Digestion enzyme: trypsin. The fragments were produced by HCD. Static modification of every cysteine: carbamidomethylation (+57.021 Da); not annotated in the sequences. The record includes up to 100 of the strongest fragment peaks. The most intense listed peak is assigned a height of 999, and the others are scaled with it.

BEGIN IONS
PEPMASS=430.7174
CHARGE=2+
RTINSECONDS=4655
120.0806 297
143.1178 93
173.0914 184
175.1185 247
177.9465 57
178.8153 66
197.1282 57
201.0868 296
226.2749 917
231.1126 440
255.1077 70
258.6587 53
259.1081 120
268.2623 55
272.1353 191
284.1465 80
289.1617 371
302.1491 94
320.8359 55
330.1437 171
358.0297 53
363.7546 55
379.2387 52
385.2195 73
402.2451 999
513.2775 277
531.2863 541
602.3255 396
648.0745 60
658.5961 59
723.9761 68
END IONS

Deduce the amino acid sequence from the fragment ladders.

The precursor appears at m/z 430.7174 with charge 2+; its neutral mass is 859.420 Da.

y ions, from the C-terminus, starting at water plus a proton (19.018):
y1 175.1185: +156.1007 = R
y2 289.1617: +114.0432 = N
y3 402.2451: +113.0834 = L/I
y4 531.2863: +129.0412 = E
y5 602.3255: +71.0392 = A
What remains between the final y ion and the whole peptide (MH+)? 258.10 = tentatively E + E

We read the b series from the N-terminus, starting from a proton (1.007):
b2 259.1081: +258.1008 = tentatively E + E
b3 330.1437: +71.0356 = A

From these steps alone: [258.1008]AELNR. Each L may be isoleucine.

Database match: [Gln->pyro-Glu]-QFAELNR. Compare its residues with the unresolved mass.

Gap 258.1008 -> [Gln->pyro-Glu]-QF (258.100)
The peptide's calculated mass is 859.419 Da.

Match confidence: 99%
Fragment matches: immonium F (120.08), internal-AE-CO (173.09), y1+ (175.12), internal-AE (201.09), a2+ (231.11), b2+ (259.11), y2-NH3+ (272.14), y2+ (289.16), a3+ (302.15), b3+ (330.14), y3-NH3+ (385.22), y3+ (402.25), y4-H2O+ (513.28), y4+ (531.29), y5+ (602.33)